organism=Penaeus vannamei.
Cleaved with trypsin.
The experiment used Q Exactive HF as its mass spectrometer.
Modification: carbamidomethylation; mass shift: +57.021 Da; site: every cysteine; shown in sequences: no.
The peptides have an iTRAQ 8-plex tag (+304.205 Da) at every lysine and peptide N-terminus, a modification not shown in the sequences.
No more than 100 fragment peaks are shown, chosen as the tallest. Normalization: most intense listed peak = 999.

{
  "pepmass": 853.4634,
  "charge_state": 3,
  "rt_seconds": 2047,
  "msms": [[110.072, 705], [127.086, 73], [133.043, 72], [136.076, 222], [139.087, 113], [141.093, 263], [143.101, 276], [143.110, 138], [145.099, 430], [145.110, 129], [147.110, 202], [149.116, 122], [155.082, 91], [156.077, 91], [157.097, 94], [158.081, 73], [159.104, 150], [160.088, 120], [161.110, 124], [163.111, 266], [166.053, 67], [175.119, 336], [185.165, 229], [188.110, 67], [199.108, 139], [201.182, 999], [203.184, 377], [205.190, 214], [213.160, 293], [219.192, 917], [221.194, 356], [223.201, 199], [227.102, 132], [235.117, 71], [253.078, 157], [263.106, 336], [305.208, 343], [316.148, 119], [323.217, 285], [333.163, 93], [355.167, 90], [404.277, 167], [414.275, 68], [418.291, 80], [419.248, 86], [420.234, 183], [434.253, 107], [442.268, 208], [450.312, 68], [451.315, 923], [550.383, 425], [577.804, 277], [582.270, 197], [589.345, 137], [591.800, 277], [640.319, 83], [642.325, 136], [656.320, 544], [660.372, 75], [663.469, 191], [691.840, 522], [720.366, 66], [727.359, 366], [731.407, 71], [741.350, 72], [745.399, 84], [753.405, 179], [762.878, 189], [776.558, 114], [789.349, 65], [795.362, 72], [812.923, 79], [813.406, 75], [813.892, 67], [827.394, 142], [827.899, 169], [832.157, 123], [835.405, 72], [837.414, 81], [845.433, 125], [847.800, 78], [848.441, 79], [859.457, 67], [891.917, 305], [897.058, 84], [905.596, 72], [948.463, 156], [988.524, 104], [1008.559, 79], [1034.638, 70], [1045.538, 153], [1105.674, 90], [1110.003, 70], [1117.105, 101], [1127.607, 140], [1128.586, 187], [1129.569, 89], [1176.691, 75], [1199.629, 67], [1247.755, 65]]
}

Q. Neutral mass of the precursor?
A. 2557.368 Da, calculated as (m/z − 1.00728) × 3.

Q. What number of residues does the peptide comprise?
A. A total of 18 residues.

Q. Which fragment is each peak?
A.
ion	m/z
y1 +K	451.315
y2 +V	550.383
y3 +I	663.469
y4 +L	776.558
y5 +E	905.596
y6 +E	1034.638
y7 +A	1105.674
y8 +A	1176.691
y9 +A	1247.755
b1 +H	442.268
b2 +F	589.345
b3 +A	660.372
b4 +A	731.407
b5 +Q	859.457
b6 +E	988.524
b7 +G	1045.538
b8++ +H	591.800
b9++ +E	656.320
b10++ +A	691.840
b11++ +A	727.359
b12++ +A	762.878
b13++ +E	827.394
b14++ +E	891.917
b15++ +L	948.463
a1	414.275
p-NH3+++	847.800
immonium H	110.072
b13++ isotope	827.899

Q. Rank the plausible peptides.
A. HFAAQEGHEAAAEELIVK
Estimated probability: 99%
Not ruled out: none close

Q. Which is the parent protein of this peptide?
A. Putative serine/threonine-protein phosphatase 6 regulatory ankyrin repeat subunit A-like (C7M84_024990, A0A3R7MG98), residues 253 to 270 (other genes whose proteins hold it: 3).

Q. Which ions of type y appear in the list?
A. y1, y2, y3, y4, y5, y6, y7, y8 and y9.

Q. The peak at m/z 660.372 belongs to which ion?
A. m/z 660.372: b3, the first 3 residues (HFA), charge 1+.